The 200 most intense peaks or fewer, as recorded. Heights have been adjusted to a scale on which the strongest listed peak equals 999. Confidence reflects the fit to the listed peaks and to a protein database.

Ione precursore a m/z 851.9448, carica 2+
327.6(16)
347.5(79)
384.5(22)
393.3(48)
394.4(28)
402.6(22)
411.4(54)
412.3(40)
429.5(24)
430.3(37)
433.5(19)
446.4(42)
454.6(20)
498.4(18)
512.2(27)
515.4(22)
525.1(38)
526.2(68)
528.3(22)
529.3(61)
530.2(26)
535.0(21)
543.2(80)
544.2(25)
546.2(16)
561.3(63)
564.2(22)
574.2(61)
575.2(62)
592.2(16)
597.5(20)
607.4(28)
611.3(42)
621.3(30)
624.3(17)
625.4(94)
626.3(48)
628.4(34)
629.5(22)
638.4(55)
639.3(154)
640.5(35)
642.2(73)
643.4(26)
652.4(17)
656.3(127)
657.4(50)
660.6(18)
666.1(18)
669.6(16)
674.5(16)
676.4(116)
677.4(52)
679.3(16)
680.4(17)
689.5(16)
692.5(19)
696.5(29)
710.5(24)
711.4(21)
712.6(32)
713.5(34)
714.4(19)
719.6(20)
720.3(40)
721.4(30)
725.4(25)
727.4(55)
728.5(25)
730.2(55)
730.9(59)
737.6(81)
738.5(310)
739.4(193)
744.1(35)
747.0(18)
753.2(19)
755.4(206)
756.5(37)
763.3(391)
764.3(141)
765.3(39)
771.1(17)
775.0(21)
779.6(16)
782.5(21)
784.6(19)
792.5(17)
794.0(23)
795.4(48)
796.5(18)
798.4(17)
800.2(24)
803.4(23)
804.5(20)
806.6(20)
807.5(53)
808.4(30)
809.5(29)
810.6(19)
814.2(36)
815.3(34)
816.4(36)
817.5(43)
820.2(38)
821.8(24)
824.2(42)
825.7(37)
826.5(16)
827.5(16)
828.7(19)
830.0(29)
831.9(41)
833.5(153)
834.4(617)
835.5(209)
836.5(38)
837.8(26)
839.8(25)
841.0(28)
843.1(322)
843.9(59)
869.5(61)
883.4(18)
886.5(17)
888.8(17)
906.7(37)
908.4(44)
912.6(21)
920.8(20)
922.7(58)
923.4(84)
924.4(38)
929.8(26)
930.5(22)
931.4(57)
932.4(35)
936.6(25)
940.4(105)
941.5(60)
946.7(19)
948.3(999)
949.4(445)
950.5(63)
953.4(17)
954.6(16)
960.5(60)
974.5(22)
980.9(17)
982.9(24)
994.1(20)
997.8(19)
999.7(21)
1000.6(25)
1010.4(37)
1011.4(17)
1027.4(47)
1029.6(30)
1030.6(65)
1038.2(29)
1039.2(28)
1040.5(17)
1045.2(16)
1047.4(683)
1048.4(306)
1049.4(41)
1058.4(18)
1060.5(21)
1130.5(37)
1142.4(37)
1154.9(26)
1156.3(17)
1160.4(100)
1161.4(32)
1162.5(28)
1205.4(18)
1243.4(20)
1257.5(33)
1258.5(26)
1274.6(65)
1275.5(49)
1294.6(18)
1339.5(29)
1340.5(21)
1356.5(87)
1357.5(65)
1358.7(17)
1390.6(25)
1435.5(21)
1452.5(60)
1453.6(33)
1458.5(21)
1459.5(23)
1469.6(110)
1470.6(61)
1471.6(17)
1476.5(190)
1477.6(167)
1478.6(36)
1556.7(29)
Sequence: IISDNLVNASDDVISK
Conf.: very high
Formula: C72H123N19O28 | Theoretical neutral mass: 1701.8785 Da | Precursor error: -2.0 ppm | Cleavages seen: 12 of 15 | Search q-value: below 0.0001 | Protein match: Transport and Golgi organization protein 1 (BEMITA_LOCUS11346, A0A9P0ALA8) | Species: Bemisia tabaci | Measured neutral mass: 1701.875 Da | Order not fixed by the main ion series: S3-D4, D12-V13
Matched peaks:
561.3: y5
676.4: y6
763.3: y7
834.4: y8
948.3: y9
1047.4: y10
1160.4: y11
1274.6: y12
1476.5: y14
543.2: b5
656.3: b6
755.4: b7
869.5: b8
940.4: b9
1027.4: b10
1356.5: b13
1469.6: b14
1556.7: b15
525.1: b5-H2O
526.2: b5-NH3
639.3: b6-NH3
923.4: b9-NH3
1010.4: b10-NH3
1339.5: b13-NH3
727.4: a7
738.5: y14++ or b7-NH3
843.1: precursor-H2O++
640.5: b6-NH3 isotope
657.4: b6 isotope
677.4: y6 isotope
756.5: b7 isotope
764.3: y7 isotope
835.5: y8 isotope
924.4: b9-NH3 isotope
941.5: b9 isotope
949.4: y9 isotope
1011.4: b10-NH3 isotope
1048.4: y10 isotope
1161.4: y11 isotope
1275.5: y12 isotope
1340.5: b13-NH3 isotope
1357.5: b13 isotope
1470.6: b14 isotope
1477.6: y14 isotope

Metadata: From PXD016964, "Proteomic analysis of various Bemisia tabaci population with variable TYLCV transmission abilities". Organism of origin: Bemisia tabaci. The sample: material: whole adult insects; medium: cotton seedlings. The sample was digested using trypsin. Measurements were performed with LTQ Orbitrap Velos as the instrument. Fragment tolerance: 0.5 m/z.